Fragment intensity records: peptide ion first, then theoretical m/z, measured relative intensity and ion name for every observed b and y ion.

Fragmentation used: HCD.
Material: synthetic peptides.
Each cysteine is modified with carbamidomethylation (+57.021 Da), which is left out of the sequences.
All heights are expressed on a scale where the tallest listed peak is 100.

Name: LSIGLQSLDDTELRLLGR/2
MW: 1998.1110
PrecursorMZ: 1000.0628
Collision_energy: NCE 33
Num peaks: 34
175.119 28 y1
201.123 14 b2
232.140 16 y2
314.207 1 b3
345.224 15 y3
371.229 37 b4
458.309 30 y4
484.313 12 b5
536.809 93 y9^2
612.372 13 b6
614.410 5 y5
650.865 5 y11^2
694.381 18 y12^2
699.404 7 b7
727.494 33 y6
758.410 9 y13^2
771.412 2 b14^2
812.488 4 b8
814.952 14 y14^2
827.954 2 b15^2
843.463 42 y15^2
856.536 4 y7
900.005 29 y16^2
927.515 25 b9
943.521 19 y17^2
957.584 100 y8
1042.542 24 b10
1072.611 60 y9
1187.638 8 y10
1300.722 4 y11
1387.754 8 y12
1515.812 2 y13
1541.817 5 b14
1825.007 2 b17

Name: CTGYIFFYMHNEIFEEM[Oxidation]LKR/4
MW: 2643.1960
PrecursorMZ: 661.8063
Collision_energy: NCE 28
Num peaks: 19
175.119 15 y1
262.086 56 b2
319.107 21 b3
346.692 16 y5^2
482.170 20 b4
484.747 7 y7^2
662.832 100 y10^2
683.990 92 y15^3
721.685 48 y16^3
731.361 37 y11^2
776.039 19 y17^3
795.047 68 y18^3
796.882 28 y12^2
821.419 23 y6
828.729 12 y19^3
878.413 57 y13^2
951.948 43 y14^2
968.487 20 y7
1025.482 54 y15^2

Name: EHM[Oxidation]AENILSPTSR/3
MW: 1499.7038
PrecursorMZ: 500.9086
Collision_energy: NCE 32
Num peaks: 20
175.119 5 y1
230.629 22 y4^2
262.151 2 y2
267.109 5 b2
274.145 4 y5^2
307.616 1 b5^2
363.199 7 y3
364.637 5 b6^2
414.144 5 b3
421.179 4 b7^2
460.251 51 y4
485.181 5 b4
547.283 100 y5
614.224 10 b5
660.367 48 y6
728.267 45 b6
773.452 1 y7
841.351 32 b7
887.495 1 y8
954.435 1 b8

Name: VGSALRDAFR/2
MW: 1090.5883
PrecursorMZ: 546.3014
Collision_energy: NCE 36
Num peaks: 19
157.097 28 b2
175.119 86 y1
244.129 17 b3
315.166 7 b4
322.187 7 y2
332.680 2 y5^2
389.222 4 y6^2
393.224 100 y3
424.741 4 y7^2
428.250 3 b5
459.246 3 b9^2
468.257 10 y8^2
496.767 16 y9^2
508.251 32 y4
584.352 10 b6
699.378 68 b7
770.416 17 b8
917.484 30 b9
935.506 24 y8

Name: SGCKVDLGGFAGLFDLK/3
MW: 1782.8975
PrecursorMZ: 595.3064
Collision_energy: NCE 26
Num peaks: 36
145.061 3 b2
147.113 4 y1
260.197 11 y2
305.091 3 b3
318.192 2 y5^2
324.145 1 b6^2
375.224 6 y3
380.687 1 b7^2
382.221 7 y7^2
409.197 4 b8^2
437.708 9 b9^2
455.755 8 y8^2
484.266 1 y9^2
511.242 14 b10^2
522.292 22 y4
532.255 3 b5
546.761 6 b11^2
575.271 3 b12^2
631.814 1 b13^2
635.376 12 y5
647.282 10 b6
692.398 100 y6
740.414 2 y14^2
760.366 10 b7
763.435 67 y7
817.387 11 b8
819.403 1 b16^2
820.429 4 y15^2
848.940 1 y16^2
874.409 56 b9
910.503 7 y8
967.525 8 y9
1021.477 14 b10
1024.546 9 y10
1092.514 1 b11
1149.536 4 b12

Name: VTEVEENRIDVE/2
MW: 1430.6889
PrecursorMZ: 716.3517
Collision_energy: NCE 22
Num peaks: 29
148.060 32 y1
201.123 34 b2
247.129 53 y2
330.166 39 b3
362.156 19 y3
429.234 31 b4
475.240 10 y4
479.235 9 b8^2
502.238 2 y8^2
535.777 3 b9^2
551.772 3 y9^2
558.277 17 b5
593.291 100 b10^2
616.294 23 y10^2
631.341 11 y5
642.825 72 b11^2
666.818 18 y11^2
687.320 7 b6
745.384 23 y6
801.362 4 b7
874.427 43 y7
957.464 21 b8
1003.469 99 y8
1070.548 48 b9
1102.537 55 y9
1185.575 75 b10
1231.580 46 y10
1284.643 15 b11
1332.628 10 y11

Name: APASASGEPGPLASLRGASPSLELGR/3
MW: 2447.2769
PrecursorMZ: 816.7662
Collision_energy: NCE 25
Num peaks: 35
169.097 25 b2
175.119 1 y1
240.134 21 b3
327.166 22 b4
345.224 4 y3
398.203 24 b5
485.235 12 b6
542.257 5 b7
571.817 1 y11^2
587.351 1 y5
628.359 1 y12^2
671.299 39 b8
671.875 4 y13^2
707.394 2 y14^2
731.886 1 b16^2
760.397 1 b17^2
768.352 1 b9
771.436 1 y7
812.462 4 y16^2
825.374 1 b10
839.431 1 b19^2
840.973 4 y17^2
858.468 1 y8
889.500 100 y18^2
954.021 8 y19^2
982.532 28 y20^2
986.527 1 y10
1026.048 43 y21^2
1035.510 1 b12
1052.537 1 b23^2
1061.566 16 y22^2
1105.082 19 y23^2
1106.548 3 b13
1140.601 14 y24^2
1189.127 1 y25^2

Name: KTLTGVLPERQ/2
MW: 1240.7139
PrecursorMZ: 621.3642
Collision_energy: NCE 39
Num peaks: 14
147.076 42 y1
230.150 18 b2
303.178 27 y2
343.234 11 b3
444.282 3 b4
529.273 73 y4
600.372 3 b6
642.357 42 y5
713.456 3 b7
741.425 18 y6
798.447 86 y7
899.495 100 y8
1012.579 75 y9
1113.626 66 y10